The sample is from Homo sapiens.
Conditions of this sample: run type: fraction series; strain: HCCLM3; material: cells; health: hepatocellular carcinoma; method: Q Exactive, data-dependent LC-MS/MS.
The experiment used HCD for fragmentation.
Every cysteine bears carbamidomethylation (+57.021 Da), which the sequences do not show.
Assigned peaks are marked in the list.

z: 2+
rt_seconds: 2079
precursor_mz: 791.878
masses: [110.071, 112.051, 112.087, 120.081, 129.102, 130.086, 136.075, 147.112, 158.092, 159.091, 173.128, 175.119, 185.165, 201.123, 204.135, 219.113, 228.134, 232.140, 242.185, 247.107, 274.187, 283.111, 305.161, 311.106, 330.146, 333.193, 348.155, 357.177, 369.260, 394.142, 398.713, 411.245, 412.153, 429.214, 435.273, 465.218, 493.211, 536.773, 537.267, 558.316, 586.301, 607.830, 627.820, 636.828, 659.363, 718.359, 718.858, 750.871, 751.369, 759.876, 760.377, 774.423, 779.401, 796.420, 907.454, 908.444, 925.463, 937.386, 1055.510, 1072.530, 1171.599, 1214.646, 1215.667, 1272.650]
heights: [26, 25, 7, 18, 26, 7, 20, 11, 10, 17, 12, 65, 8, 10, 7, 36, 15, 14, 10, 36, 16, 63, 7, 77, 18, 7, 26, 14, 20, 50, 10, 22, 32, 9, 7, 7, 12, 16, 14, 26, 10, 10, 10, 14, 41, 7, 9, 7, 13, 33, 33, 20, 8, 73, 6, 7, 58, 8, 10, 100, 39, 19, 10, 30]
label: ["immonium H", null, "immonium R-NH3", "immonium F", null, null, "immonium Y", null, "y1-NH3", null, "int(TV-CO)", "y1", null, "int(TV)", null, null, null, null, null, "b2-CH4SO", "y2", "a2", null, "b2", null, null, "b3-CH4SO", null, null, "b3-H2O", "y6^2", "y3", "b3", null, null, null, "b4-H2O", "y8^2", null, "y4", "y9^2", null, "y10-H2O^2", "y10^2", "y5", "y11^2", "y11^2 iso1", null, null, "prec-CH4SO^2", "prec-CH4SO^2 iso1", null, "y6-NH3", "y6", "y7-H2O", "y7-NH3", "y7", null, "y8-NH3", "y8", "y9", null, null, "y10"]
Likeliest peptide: M(+15.99)YTVFEHTFHVR
Chance of being right: 99%
Mods: oxidation on M1 | Molecular formula: C73H103N19O19S | Calculated mass: 1581.7398 Da | Bond coverage: 11 of 11 | Protein match: Glycine--tRNA ligase (GARS1, P41250) | Taxon: Homo sapiens | Measured neutral mass: 1581.741 Da